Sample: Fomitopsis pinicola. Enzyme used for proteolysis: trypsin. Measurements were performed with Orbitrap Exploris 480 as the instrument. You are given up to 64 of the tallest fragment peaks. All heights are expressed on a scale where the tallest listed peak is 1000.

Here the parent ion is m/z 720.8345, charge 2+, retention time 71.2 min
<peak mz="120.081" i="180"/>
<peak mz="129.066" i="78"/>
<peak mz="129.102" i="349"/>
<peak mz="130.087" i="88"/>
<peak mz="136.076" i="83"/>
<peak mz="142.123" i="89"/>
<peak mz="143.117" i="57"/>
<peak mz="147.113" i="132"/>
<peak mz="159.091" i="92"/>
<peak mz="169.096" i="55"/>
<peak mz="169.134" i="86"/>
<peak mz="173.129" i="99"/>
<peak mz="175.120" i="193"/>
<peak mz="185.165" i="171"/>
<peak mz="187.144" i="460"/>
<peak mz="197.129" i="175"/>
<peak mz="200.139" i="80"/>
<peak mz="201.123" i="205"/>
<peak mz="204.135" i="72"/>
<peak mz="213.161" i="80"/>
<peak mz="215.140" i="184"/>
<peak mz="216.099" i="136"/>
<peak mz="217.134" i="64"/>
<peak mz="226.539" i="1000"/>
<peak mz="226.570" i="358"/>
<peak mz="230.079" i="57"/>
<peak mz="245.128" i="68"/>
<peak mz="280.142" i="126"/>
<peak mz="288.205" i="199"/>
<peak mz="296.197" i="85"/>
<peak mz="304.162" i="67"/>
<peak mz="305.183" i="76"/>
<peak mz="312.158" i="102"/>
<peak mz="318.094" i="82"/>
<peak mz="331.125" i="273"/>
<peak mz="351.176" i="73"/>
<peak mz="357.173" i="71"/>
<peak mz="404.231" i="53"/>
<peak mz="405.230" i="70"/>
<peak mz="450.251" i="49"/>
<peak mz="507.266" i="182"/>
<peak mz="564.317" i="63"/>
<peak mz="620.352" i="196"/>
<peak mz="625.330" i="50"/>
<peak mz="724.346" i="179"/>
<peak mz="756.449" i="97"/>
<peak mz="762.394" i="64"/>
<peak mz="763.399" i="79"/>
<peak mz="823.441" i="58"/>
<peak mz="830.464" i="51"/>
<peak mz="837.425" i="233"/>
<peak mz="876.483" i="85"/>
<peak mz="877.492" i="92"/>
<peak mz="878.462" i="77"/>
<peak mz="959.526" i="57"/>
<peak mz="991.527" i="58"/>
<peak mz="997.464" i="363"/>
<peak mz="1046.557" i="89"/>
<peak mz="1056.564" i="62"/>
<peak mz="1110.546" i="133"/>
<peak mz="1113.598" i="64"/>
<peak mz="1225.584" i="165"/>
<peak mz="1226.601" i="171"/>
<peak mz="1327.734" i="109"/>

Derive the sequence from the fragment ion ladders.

The neutral mass calculated from the precursor m/z 720.8345 and charge 2+ is 1439.654 Da.

The y ions, taken from the C-terminus, build up from water plus a proton (19.018):
y1 175.120: +156.102 = R
y2 304.162: +129.042 = E
y4 564.317: +260.155 = a gap consistent with F + L/I
y5 724.346: +160.029 = C(+57.02)
y6 837.425: +113.079 = L/I
y7 997.464: +160.039 = C(+57.02)
y8 1110.546: +113.082 = L/I
y9 1225.584: +115.038 = D
Delta mass, final y ion to intact peptide (MH+): 215.08 = a gap consistent with N + T, or Q + S

b fragments, read from the N-terminus, starting with one proton (1.007):
b2 216.099: +215.092 = a gap consistent with N + T, or Q + S
b3 331.125: +115.026 = D

Reading, N- to C-terminus: {215.092}DLC(+57.02)LC(+57.02){260.155}ER (unresolved stretches are given as masses). Any L could be I.

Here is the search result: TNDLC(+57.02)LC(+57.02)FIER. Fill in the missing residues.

Gap 215.092 -> TN (215.091)
Gap 260.155 -> FI (260.152)
Calculated mass 1439.654 Da; observed 1439.654 Da.

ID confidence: confident
Explained peaks: 120.081: immonium F; 175.120: y1; 216.099: b2; 304.162: y2; 331.125: b3; 564.317: y4; 724.346: y5; 837.425: y6; 997.464: y7; 1110.546: y8; 1225.584: y9